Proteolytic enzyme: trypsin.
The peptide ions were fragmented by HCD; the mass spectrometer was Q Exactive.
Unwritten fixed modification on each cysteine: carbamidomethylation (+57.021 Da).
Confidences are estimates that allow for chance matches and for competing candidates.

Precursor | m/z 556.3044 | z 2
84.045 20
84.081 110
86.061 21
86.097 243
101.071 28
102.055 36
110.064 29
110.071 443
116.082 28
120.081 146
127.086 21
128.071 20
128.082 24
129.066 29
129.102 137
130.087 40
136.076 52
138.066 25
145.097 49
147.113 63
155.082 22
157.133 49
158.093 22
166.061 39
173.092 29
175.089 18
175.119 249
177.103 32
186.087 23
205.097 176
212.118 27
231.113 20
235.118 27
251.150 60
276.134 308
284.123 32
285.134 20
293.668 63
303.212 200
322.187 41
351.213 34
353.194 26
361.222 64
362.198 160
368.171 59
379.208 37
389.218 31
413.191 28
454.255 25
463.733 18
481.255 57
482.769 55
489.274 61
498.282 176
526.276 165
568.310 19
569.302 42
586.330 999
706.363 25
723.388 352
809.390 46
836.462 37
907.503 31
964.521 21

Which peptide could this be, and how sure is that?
{"FGAIHPGEKR": "99%"}

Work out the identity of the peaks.
84.045 immonium E-H2O, 84.081 immonium K-NH3, 86.097 immonium L/I, 101.071 internal GA-CO, 102.055 immonium E, 110.071 immonium H, 120.081 immonium F, 127.086 internal PG-CO, 129.066 internal GA, 155.082 internal PG, 158.093 y1-NH3, 175.119 y1, 177.103 a2, 205.097 b2, 235.118 internal HP, 251.150 internal IH, 276.134 b3, 284.123 internal PGE, 293.668 y5^2+, 303.212 y2, 322.187 internal AIH, 353.194 y6-H2O^2+, 361.222 a4, 362.198 y6^2+, 379.208 internal GAIH, 389.218 b4, 454.255 y8^2+, 482.769 y9^2+, 489.274 y4, 498.282 a5, 526.276 b5, 568.310 y5-H2O, 569.302 y5-NH3, 586.330 y5, 706.363 y6-NH3, 723.388 y6, 809.390 b8, 836.462 y7, 907.503 y8, 964.521 y9

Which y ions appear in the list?
y1, y2, y4, y5, y6, y7, y8 and y9.